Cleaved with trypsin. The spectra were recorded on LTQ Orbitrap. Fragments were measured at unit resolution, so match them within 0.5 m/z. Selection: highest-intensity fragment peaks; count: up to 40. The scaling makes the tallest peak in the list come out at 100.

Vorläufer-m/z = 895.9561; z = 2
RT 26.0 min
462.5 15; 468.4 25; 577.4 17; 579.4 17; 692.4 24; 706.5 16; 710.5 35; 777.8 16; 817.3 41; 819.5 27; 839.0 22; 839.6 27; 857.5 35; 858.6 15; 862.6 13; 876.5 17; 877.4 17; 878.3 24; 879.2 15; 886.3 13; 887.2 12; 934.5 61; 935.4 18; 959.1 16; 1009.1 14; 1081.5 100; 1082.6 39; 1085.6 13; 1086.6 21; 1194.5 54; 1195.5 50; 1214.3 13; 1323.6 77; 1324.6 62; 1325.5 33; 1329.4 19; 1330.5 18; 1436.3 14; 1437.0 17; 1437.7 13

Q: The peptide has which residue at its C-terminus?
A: K, lysine.

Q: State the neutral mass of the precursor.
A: Computed: 1789.898 Da. Method: (m/z − 1.00728) × 2.

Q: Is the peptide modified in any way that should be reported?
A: No, none.

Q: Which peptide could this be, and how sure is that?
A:
- TGPVIEIFDIEDSVEK: almost certain

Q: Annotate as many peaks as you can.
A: 1081.5 [y9+]; 1323.6 [y11+]; 1324.6 [y11+ 13C]; 934.5 [y8+]; 1194.5 [y10+]; 1195.5 [y10+ 13C]; 817.3 [y14++]; 1082.6 [y9+ 13C]; 710.5 [b7+]; 857.5 [b8+]; 839.6 [b8-H2O+]; 819.5 [y7+]; 468.4 [b5+]; 692.4 [b7-H2O+]; 935.4 [y8+ 13C]; 577.4 [y5+]; 579.4 [b6-H2O+]; 706.5 [y6+]; 462.5 [y4+]; 858.6 [b8+ 13C]; 1085.6 [b10+]

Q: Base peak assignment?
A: m/z 1081.5 = y9+; the last 9 residues (FDIEDSVEK), charge 1+.

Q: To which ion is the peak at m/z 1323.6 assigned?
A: The ion observed at m/z 1323.6 is y11+. It represents the last 11 residues (EIFDIEDSVEK), charge 1+.